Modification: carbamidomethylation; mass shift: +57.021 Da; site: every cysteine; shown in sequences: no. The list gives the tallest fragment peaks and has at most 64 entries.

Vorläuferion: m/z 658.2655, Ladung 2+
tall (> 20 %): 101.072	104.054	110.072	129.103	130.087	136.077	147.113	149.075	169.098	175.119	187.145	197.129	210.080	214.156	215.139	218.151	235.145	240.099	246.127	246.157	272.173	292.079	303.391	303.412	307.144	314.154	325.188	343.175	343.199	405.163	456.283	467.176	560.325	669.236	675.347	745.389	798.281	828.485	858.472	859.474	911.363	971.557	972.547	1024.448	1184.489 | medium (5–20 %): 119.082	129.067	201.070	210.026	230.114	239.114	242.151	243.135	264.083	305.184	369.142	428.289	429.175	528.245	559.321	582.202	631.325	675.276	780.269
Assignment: MCLLESDCCK
Confidence: 99%
Chemical formula: C50H86N14O19S4
Theoretical neutral mass: 1314.5077 Da
Intensity explained: 32%
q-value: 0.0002
Protein: Cytochrome c oxidase assembly factor 5 (Dmel\CG13018, Q4V429)
Protein positions: 25-34
Species: Drosophila melanogaster
Neutral mass: 1314.516 Da
Matched peaks:
y(1) 147.113
y(2) 307.144
y(3) 467.176
y(4) 582.202
y(5) 669.236
y(6) 798.281
y(7) 911.363
y(8) 1024.448
y(9) 1184.489
b(2) 292.079
b(3) 405.163
y(1)-18 129.103
y(1)-17 130.087
y(6)-18 780.269
a(2) 264.083
immonium M 104.054
Apparently also in the isolation window: LTQLIADNQVAK, 2+, precursor 657.37. Ions: b(2) 215.139, y(2) 218.151, b(3) 343.199, b(4) 456.283, y(5) 559.321, y(7) 745.389, y(8) 858.472, y(9) 971.557

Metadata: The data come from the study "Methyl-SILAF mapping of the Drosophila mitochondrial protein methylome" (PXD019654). Species: Drosophila melanogaster. Digestion protease: trypsin. Fragmentation technique: HCD.